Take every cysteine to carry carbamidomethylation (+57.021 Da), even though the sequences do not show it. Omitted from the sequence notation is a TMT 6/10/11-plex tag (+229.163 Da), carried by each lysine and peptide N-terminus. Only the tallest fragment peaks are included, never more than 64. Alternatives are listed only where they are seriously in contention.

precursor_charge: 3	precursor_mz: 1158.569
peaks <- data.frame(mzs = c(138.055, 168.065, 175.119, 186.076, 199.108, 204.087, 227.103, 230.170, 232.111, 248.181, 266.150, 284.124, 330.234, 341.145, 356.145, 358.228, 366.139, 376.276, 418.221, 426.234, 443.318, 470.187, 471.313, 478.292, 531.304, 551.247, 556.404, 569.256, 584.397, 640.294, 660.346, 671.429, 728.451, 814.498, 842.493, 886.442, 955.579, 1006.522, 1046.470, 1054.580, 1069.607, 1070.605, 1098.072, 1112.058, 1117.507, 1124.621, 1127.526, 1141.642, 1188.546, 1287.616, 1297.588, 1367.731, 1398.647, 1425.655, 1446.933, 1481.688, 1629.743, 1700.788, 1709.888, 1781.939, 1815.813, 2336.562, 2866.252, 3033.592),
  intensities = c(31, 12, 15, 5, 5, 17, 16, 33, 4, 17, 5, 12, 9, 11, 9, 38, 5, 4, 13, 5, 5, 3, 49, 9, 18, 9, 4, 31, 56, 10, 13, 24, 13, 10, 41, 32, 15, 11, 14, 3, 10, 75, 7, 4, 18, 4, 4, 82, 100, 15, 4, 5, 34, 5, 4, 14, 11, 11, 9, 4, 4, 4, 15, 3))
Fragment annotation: [(175.12, "y1 +R"), (418.22, "y3 +GW"), (531.30, "y4 +I"), (660.35, "y5 +E"), (886.44, "y7 +PE"), (1046.47, "y8 +C"), (1117.51, "y9 +A"), (1188.55, "y10 +A"), (1287.62, "y11 +V"), (358.23, "b1 +Q"), (471.31, "b2 +L"), (584.40, "b3 +I"), (671.43, "b4 +S"), (728.45, "b5 +G"), (842.49, "b6 +N"), (955.58, "b7 +L"), (1070.61, "b8 +D"), (1141.64, "b9 +A"), (1367.73, "b11 +PE"), (1709.89, "b15"), (1398.65, "y12-NH3"), (1629.74, "y14-CH4SO"), (1700.79, "y15-CH4SO"), (1815.81, "y16-CH4SO"), (1124.62, "b9-NH3"), (330.23, "a1"), (443.32, "a2"), (556.40, "a3"), (814.50, "a6"), (199.11, "internal PE-CO"), (227.10, "internal PE"), (284.12, "internal DAP"), (341.15, "internal PEGG"), (356.15, "internal PEE"), (569.26, "internal PEGGLD"), (230.17, "tag ion")]
Ranking:
  QLISGNLDAPEGGLDAM(+15.99)MQVAACPEEIGWR (about even)
  QLISGNLDAPEGGLDAMM(+15.99)QVAACPEEIGWR (less likely)
Protein: Integrin beta-2 (ITGB2, P05107); Precursor neutral mass: 3472.685 Da

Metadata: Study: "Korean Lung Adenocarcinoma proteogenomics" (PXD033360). The material is from Homo sapiens. Sample conditions: material: lung tissue; clinical group: never-smoker lung adenocarcinoma without EGFR or ALK alteration; extract: tryptic peptides, high-pH reversed-phase fraction, global proteome; fraction: 12. The protease here was trypsin. How were the spectra acquired? On Q Exactive, using HCD.